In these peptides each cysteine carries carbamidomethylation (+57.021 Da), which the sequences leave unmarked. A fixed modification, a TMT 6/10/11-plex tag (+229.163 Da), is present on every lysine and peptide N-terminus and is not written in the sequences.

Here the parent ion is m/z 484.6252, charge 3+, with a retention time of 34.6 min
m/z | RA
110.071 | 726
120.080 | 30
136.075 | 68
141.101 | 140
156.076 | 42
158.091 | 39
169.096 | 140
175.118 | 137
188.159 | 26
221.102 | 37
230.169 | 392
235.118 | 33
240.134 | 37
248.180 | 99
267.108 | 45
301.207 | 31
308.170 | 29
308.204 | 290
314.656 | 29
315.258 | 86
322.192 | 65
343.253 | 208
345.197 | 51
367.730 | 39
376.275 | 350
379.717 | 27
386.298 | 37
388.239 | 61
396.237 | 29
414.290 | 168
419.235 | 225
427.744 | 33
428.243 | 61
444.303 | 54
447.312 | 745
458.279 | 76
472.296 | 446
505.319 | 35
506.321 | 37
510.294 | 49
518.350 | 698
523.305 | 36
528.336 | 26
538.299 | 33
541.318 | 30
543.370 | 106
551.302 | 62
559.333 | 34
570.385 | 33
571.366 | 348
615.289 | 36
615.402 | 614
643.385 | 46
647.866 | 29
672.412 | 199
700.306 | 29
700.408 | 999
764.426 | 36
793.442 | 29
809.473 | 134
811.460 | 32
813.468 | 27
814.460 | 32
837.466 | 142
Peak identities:
m/z 376.275: y(1) +K
m/z 447.312: y(2) +A
m/z 518.350: y(3) +A
m/z 615.402: y(4) +P
m/z 308.204: y(4)++
m/z 343.253: b(1) +L
m/z 472.296: b(2) +E
m/z 571.366: b(3) +V
m/z 700.408: b(4) +E
m/z 837.466: b(5) +H
m/z 419.235: b(5)++
m/z 315.258: a(1)
m/z 444.303: a(2)
m/z 543.370: a(3)
m/z 672.412: a(4)
m/z 809.473: a(5)
m/z 141.101: PA-CO internal
m/z 169.096: PA internal
m/z 235.118: HP internal
m/z 240.134: PAA internal
m/z 267.108: EH internal
m/z 110.071: immonium H
m/z 230.169: whole tag
Candidate: LEVEHPAAK (confident)
PTMs: only the fixed ones
Molecular formula: C60[13C]8H112N14[15N]2O18
Theoretical neutral mass: 1450.8550 Da
Precursor error: -0.8 ppm
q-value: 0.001
Neutral mass: 1450.854 Da
Order not fixed by the main ion series: none

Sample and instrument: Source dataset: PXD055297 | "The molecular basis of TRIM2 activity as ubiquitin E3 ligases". Species in the dataset: Homo sapiens and Mus musculus. The sample: method: TMT isobaric labelling, high pH reversed-phase fractionation, nanoLC-MS/MS DDA; fraction: fraction 10. Proteins were proteolysed with trypsin. Tandem mass spectra were obtained by HCD.